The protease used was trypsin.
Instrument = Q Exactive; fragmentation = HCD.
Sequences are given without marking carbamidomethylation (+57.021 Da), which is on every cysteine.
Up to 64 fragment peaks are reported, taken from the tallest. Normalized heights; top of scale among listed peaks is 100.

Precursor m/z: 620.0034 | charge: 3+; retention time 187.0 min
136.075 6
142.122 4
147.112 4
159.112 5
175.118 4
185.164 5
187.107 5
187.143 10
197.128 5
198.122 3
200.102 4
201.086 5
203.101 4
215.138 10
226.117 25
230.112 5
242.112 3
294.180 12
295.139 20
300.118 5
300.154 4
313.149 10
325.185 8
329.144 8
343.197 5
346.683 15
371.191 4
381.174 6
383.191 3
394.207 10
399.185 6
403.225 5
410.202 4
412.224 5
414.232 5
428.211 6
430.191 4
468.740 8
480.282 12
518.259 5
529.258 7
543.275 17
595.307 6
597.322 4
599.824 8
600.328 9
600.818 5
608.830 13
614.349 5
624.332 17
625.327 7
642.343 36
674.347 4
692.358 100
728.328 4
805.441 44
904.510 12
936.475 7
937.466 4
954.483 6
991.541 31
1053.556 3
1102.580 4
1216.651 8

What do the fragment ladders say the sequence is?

The precursor appears at m/z 620.0034 with charge 3+; its neutral mass is 1856.988 Da.

y ions: C-terminus first, starting mass water plus a proton (19.018):
y1 147.112: +128.094 = K
y2 294.180: +147.068 = F
y4 480.282: +186.102 = a gap that could be S + V
y5 595.307: +115.025 = D
y6 692.358: +97.051 = P
y7 805.441: +113.083 = L/I
y8 904.510: +99.069 = V
y9 991.541: +87.031 = S
y11 1216.651: +225.110 = a gap that could be P + Q
Remaining mass between the last y ion and MH+: 641.34 = an unresolved gap

The b series is read from the N-terminus and starts from a proton (1.007):
b2 215.138: +214.131 = a gap that could be L/I + T
b3 343.197: +128.059 = Q
b4 414.232: +71.035 = A
b5 543.275: +129.043 = E
b6 642.343: +99.068 = V
b 954.483: +312.140 = an unresolved gap
b 1053.556: +99.073 = V

That gives {214.131}QAEV{225.110}SVLPD{186.102}FK; these steps do not settle the rest. I and L are not distinguished.

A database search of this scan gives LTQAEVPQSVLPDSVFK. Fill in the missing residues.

LT weighs 214.132, for the gap of 214.131.
PQ weighs 225.111, for the gap of 225.110.
SV weighs 186.100, for the gap of 186.102.
Its calculated mass is 1856.988 Da, and the precursor gives 1856.988.

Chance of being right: 99%
Explained peaks:
| m/z | ion |
|---|---|
| 147.112 | y1 |
| 294.180 | y2 |
| 197.128 | y3^2 |
| 480.282 | y4 |
| 595.307 | y5 |
| 692.358 | y6 |
| 346.683 | y6^2 |
| 805.441 | y7 |
| 403.225 | y7^2 |
| 904.510 | y8 |
| 991.541 | y9 |
| 1216.651 | y11 |
| 608.830 | y11^2 |
| 215.138 | b2 |
| 343.197 | b3 |
| 414.232 | b4 |
| 543.275 | b5 |
| 642.343 | b6 |
| 954.483 | b9 |
| 1053.556 | b10 |
| 674.347 | y6-H2O |
| 1102.580 | y10-NH3 |
| 599.824 | y11-H2O^2 |
| 325.185 | b3-H2O |
| 624.332 | b6-H2O |
| 936.475 | b9-H2O |
| 937.466 | b9-NH3 |
| 187.143 | a2 |
| 614.349 | a6 |
| 159.112 | int SV-CO |
| 187.107 | int SV |
| 198.122 | int PQ-CO |
| 200.102 | int QA |
| 201.086 | int AE |
| 226.117 | int PQ |
| 230.112 | int TQ |
| 295.139 | int PQS-H2O |
| 300.118 | int PDS |
| 300.154 | int AEV |
| 313.149 | int PQS |
| 329.144 | int QAE |
| 399.185 | int PDSV |
| 428.211 | int QAEV |
| 430.191 | int TQAE |
| 600.328 | y11-H2O^2 isotope |